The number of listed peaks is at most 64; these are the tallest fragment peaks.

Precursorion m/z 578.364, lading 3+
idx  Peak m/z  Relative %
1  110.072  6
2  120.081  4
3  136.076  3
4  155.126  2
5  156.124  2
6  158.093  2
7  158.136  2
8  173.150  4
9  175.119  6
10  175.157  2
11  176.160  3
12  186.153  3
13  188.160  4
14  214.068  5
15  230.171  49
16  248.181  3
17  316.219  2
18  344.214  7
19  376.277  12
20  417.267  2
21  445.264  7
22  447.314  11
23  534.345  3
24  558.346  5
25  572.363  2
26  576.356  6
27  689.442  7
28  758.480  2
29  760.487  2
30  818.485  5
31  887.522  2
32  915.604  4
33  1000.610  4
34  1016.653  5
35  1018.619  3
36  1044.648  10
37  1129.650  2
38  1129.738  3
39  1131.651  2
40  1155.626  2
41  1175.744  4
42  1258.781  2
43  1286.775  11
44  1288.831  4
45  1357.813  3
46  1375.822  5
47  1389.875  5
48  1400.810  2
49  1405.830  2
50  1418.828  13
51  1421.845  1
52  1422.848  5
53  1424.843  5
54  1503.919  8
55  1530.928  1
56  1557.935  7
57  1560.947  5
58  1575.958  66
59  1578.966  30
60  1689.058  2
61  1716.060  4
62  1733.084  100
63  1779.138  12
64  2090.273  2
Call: (tmt)-NTLK(tmt)ELEAK(tmt) (almost certain, 99%)
Chemical formula: C69[13C]12H140N15[15N]3O22
Monoisotopic mass: 1732.0703 Da
Backbone bonds with an ion: 8 of 8
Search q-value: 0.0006
From protein: Geranylgeranyl pyrophosphate synthase (GGPS1, O95749)
Location: 262-270
Order not shown by the fragments: none
Annotated peaks: 230.171 = cleaved tag; 316.219 = a1; 344.214 = b1; 376.277 = y1; 417.267 = a2; 445.264 = b2; 447.314 = y2; 558.346 = b3; 572.363 = parent-H2O^3+; 576.356 = y3; 689.442 = y4; 818.485 = y5; 915.604 = b4; 1016.653 = a5; 1044.648 = b5; 1175.744 = y6; 1258.781 = a7; 1286.775 = b7; 1288.831 = y7; 1357.813 = b8; 1389.875 = y8; 1733.084 = parent

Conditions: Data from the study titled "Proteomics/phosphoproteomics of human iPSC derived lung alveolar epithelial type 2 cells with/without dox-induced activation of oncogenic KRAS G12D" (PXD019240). Material from Homo sapiens was analysed. The sample: strain: iPSC line with NKX2-1 GFP and SFTPC tdTomato reporters; material: iPSC-derived alveolar epithelial type 2 cells; genotype: doxycycline-inducible KRAS G12D in AAVS1; extract: whole proteome; tmt mix: doxycycline vs vehicle. Protein cleavage by trypsin. Acquired on Q Exactive HF-X. Multiply charged fragments may be listed at their singly charged m/z, since the data were charge-deconvoluted.